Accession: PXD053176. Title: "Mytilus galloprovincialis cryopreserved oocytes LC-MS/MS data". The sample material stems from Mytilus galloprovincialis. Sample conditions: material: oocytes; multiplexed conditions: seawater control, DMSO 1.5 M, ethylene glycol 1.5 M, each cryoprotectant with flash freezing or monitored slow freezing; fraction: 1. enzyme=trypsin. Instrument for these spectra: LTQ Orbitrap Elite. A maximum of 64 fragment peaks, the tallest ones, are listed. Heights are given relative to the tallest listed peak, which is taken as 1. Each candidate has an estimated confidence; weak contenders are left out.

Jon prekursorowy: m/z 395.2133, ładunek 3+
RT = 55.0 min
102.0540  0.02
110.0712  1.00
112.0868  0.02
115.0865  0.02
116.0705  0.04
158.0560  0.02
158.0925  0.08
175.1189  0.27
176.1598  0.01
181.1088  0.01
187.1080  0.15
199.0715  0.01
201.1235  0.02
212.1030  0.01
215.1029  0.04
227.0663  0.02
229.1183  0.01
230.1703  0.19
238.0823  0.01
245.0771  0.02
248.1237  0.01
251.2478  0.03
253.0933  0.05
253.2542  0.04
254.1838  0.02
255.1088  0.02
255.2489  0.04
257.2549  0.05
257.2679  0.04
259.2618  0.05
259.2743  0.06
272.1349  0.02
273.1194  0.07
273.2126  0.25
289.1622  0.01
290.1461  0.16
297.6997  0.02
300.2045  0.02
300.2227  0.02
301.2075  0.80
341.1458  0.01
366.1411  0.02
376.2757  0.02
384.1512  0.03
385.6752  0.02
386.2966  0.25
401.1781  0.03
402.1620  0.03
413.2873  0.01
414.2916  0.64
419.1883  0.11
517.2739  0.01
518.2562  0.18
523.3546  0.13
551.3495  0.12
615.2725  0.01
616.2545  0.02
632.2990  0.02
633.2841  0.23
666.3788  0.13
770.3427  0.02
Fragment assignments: 175.1189 [y1] | 290.1461 [y2] | 419.1883 [y3] | 518.2562 [y4] | 633.2841 [y5] | 770.3427 [y6] | 385.6752 [y6²⁺] | 301.2075 [b1] | 414.2916 [b2] | 551.3495 [b3] | 666.3788 [b4] | 158.0925 [y1-NH3] | 272.1349 [y2-H2O] | 273.1194 [y2-NH3] | 401.1781 [y3-H2O] | 402.1620 [y3-NH3] | 615.2725 [y5-H2O] | 616.2545 [y5-NH3] | 273.2126 [a1] | 386.2966 [a2] | 523.3546 [a3] | 187.1080 [internal DV-CO] | 201.1235 [internal VE-CO] | 215.1029 [internal DV] | 227.0663 [internal EN[+0.9840]-H2O] | 229.1183 [internal VE] | 245.0771 [internal EN[+0.9840]] | 253.0933 [internal HD] | 102.0540 [Imm-E] | 110.0712 [Imm-H] | 112.0868 [Imm-R-NH3] | 230.1703 [whole tag]
Interpretation: [+229.1629]-ALHDVEN[+0.9840]R (very strong)
PTMs: a TMT 6/10/11-plex tag on the N-terminus and deamidation on N7; Elemental formula: C47[13C]4H83N14[15N]O17; Precursor mass error: -1.3 ppm; Share of listed intensity explained: 88%; Cleavages seen: 7 of 7; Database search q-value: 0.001; Protein: Vitellogenin (MGAL_10B083961, A0A8B6F3S5); Residues: 520-527; Species: Mytilus galloprovincialis; Measured neutral mass: 1182.618 Da; Order not shown by the fragments: none